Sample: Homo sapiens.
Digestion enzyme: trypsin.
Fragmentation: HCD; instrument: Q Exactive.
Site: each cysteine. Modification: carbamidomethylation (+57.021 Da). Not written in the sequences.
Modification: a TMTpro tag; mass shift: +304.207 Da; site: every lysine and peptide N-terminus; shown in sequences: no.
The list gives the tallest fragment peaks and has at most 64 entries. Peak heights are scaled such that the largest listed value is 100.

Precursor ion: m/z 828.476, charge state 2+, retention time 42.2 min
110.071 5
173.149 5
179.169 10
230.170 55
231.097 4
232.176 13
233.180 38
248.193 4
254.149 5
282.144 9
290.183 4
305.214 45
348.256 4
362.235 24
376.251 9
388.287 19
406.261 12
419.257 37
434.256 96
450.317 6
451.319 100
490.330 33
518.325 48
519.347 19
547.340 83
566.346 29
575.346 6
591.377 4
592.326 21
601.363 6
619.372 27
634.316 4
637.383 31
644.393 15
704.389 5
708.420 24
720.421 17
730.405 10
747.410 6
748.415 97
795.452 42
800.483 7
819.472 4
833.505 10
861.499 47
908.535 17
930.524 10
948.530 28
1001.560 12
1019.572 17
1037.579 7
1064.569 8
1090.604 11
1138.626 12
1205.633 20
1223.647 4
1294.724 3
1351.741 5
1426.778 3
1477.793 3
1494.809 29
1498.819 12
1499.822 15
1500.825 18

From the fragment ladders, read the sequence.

The precursor, m/z 828.476 with charge state 2+, has neutral mass 1654.937 Da.

Stepping through the y ions from the C-terminus, beginning from water plus a proton (19.018):
y1 451.319: +432.301 = K(+304.21)
y2 566.346: +115.027 = D
y3 637.383: +71.037 = A
y4 708.420: +71.037 = A
y5 795.452: +87.032 = S
y6 908.535: +113.083 = L/I
y7 1037.579: +129.044 = E
y8 1138.626: +101.047 = T
y 1294.724: +156.098 = a gap, perhaps R, or G + V
What is left from the last y ion to MH+: 361.22 = G with the terminal +304.21

b series, reading in from the N-terminus, initial value a proton (1.007):
b1 362.235: +361.228 = G with the terminal +304.21
b2 419.257: +57.022 = G
b3 518.325: +99.068 = V
b4 619.372: +101.047 = T
b5 748.415: +129.043 = E
b6 861.499: +113.084 = L/I
b7 948.530: +87.031 = S
b8 1019.572: +71.042 = A
b9 1090.604: +71.032 = A
b10 1205.633: +115.029 = D
From the last b ion to the whole peptide (MH+ - H2O): 432.30 = K(+304.21)

We match the spectrum to GGVTEISAADK, calculated mass 1654.939 Da. Caveat: nothing in these steps tells L from I.

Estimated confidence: very strong, 99%
Labelled peaks:
451.319	y1
566.346	y2
637.383	y3
708.420	y4
795.452	y5
908.535	y6
1037.579	y7
1138.626	y8
1294.724	y10
362.235	b1
419.257	b2
518.325	b3
619.372	b4
748.415	b5
861.499	b6
948.530	b7
1019.572	b8
1090.604	b9
1205.633	b10
601.363	b4-H2O
730.405	b5-H2O
930.524	b7-H2O
1001.560	b8-H2O
490.330	a3
591.377	a4
720.421	a5
833.505	a6
819.472	precursor-H2O(2+)
231.097	int(TE)
305.214	tag ion